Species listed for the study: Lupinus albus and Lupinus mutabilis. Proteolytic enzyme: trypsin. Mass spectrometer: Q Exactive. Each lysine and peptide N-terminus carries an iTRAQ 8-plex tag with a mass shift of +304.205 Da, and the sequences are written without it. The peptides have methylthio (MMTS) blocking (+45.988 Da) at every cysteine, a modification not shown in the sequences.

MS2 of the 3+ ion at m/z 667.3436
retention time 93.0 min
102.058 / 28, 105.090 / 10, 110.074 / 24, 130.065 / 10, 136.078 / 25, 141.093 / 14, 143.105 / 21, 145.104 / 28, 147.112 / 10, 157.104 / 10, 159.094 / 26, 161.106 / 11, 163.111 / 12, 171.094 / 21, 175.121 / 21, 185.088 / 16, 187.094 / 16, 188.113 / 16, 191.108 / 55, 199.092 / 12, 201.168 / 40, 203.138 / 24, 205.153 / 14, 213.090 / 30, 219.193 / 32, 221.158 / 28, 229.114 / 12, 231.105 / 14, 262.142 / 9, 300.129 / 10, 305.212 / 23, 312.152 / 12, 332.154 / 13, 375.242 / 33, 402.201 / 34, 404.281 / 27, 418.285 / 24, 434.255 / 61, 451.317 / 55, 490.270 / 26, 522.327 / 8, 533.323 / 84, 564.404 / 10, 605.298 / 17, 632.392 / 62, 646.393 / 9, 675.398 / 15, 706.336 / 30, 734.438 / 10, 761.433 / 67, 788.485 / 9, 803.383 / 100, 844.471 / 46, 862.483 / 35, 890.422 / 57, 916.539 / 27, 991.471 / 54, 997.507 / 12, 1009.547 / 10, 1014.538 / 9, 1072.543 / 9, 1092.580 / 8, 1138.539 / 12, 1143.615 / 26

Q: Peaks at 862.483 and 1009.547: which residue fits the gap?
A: Observed 147.064, residue mass 147.068, matched to phenylalanine (F).

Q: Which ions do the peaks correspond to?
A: 175.121 is y(1), 305.212 is cleaved tag, 375.242 is y(3), 402.201 is y(7)^2+, 434.255 is b(1), 490.270 is y(4), 533.323 is b(2), 605.298 is y(5), 632.392 is b(3), 706.336 is y(6), 761.433 is b(4), 803.383 is y(7), 844.471 is b(5)-H2O, 862.483 is b(5), 890.422 is y(8), 991.471 is y(9), 1009.547 is b(6), 1092.580 is b(7)-H2O, 1138.539 is y(10)

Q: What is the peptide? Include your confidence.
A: EVVETFTSPTDDLSR
Confidence: confident, 99%
Other contenders: none

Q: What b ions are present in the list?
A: b1, b2, b3, b4, b5 and b6.

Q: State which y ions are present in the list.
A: y1, y3, y4, y5, y6, y7, y8, y9 and y10.

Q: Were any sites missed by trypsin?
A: No, none.

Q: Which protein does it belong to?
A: Protein FATTY ACID EXPORT 3, chloroplastic (LLUT_LOCUS5445, A0AAV1W511, Lupinus luteus), residues 178 to 192.